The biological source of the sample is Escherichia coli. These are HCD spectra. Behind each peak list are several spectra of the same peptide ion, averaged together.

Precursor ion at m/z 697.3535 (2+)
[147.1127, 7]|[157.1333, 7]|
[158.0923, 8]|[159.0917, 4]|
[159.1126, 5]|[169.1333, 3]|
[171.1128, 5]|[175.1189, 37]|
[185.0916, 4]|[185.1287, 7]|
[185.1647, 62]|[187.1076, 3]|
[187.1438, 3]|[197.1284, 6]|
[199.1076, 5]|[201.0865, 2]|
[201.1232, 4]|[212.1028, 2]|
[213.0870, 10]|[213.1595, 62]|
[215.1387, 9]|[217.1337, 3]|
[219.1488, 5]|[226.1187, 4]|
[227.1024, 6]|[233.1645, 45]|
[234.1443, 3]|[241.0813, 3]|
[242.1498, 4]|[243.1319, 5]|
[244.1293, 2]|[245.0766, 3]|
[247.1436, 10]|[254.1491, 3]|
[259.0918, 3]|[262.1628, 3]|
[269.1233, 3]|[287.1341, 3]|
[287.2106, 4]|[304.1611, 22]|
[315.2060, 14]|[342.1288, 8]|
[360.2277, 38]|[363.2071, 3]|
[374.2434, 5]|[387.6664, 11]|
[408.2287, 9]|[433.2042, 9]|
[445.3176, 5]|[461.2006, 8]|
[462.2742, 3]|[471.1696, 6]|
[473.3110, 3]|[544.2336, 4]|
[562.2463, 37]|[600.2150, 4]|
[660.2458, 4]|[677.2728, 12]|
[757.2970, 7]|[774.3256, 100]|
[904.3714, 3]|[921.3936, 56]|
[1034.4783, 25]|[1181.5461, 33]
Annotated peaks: {"y1 +R": 175.1189, "y2 +E": 304.1611, "y3 +E": 433.2042, "y4 +E": 562.2463, "y5 +D": 677.2728, "y6 +P": 774.3256, "y6(2+)": 387.6664, "y7 +F": 921.3936, "y7(2+)": 461.2006, "y8 +L": 1034.4783, "y9 +F": 1181.5461, "b2 +LV": 213.1595, "b3 +F": 360.2277, "b4 +L": 473.3110, "y1-NH3": 158.0923, "y2-NH3": 287.1341, "y4-H2O": 544.2336, "y5-NH3": 660.2458, "y6-NH3": 757.2970, "y7-NH3": 904.3714, "a2": 185.1647, "a4": 445.3176, "int. PD-CO": 185.0916, "int. PD": 213.0870, "int. VF-CO": 219.1488, "int. EE-H2O": 241.0813, "int. DE": 245.0766, "int. VF": 247.1436, "int. EE": 259.0918, "int. PDE": 342.1288, "int. FLF": 408.2287, "int. PDEE": 471.1696, "int. PDEEE": 600.2150}
Interpretation: LVFLFPDEEER 99%
Formula: C65H96N14O20 | Bonds covered: 9 of 10 | Stretches of unproven order: L1-V2